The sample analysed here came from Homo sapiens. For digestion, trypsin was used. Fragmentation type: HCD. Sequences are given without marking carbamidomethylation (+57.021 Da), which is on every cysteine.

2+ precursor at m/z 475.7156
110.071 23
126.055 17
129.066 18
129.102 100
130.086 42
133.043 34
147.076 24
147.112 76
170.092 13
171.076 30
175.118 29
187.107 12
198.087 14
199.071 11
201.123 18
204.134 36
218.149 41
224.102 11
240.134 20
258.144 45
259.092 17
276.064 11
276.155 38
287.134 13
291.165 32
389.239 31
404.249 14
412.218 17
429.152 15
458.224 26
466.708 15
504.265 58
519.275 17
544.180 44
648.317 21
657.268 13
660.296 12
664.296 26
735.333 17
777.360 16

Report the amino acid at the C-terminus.
K (lysine).

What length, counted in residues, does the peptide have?
8 residues.

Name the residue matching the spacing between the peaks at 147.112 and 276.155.
Difference 129.043, in line with glutamate (E) (residue mass 129.043).

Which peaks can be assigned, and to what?
y1 +K	147.112
y2 +E	276.155
y3 +L	389.239
y4 +N(deam)	504.265
y5 +C	664.296
y6 +A	735.333
b3 +QSA	287.134
y1-H2O	129.102
y1-NH3	130.086
y2-H2O	258.144
b2-H2O	198.087
b2-NH3	199.071
b4-H2O	429.152
b5-H2O	544.180
b6-H2O	657.268
precursor-H2O++	466.708
internal CN(deam)	276.064
immonium C(cam)	133.043

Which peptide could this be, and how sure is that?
{"QSACN(deam)LEK": 0.99}

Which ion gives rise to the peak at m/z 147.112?
You are looking at y1 at m/z 147.112, which corresponds to the last residue (K), charge 1+.

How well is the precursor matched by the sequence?
Calc. m/z 475.7160, error -0.9 ppm.